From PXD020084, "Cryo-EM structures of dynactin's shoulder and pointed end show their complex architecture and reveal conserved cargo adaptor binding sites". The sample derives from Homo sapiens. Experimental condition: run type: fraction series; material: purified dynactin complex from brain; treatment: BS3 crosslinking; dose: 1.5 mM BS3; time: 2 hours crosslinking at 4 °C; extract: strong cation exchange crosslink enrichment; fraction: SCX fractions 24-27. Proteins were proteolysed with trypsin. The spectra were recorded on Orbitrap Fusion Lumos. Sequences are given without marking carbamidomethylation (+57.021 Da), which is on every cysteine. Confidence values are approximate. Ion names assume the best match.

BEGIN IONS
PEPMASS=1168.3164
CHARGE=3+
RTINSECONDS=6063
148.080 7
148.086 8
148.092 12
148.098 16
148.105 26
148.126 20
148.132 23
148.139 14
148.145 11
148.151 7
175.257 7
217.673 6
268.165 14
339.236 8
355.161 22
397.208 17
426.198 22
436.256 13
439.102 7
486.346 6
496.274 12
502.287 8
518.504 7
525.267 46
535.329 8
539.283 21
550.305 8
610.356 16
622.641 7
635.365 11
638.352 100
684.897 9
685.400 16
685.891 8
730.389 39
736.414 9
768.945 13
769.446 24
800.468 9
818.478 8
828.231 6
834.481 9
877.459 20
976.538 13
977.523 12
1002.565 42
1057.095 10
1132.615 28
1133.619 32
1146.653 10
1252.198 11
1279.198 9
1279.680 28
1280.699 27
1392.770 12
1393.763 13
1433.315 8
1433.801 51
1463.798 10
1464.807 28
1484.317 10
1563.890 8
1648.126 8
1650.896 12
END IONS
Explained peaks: 638.352 [b7] | 525.267 [internal PAGEAV] | 1002.565 [b11] | 730.389 [y6] | 1133.619 [y10 13C] | 1132.615 [y10] | 1279.680 [y11] | 355.161 [internal PAGE] | 426.198 [internal PAGEA] | 539.283 [b6] | 877.459 [y7] | 397.208 [y3] | 610.356 [a7] | 268.165 [internal AVP] | 1393.763 [y12 13C] | 496.274 [y4] | 1392.770 [y12] | 1463.798 [y13]
Top candidate: IPAGEAVPGPLPLGVSVIDASVALFGVVFPHVSYK
Estimated confidence: 90%
Not ruled out: none found
Calculated mass: 3501.9276 Da
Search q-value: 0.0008
Protein's organism: Homo sapiens
Precursor neutral mass: 3501.927 Da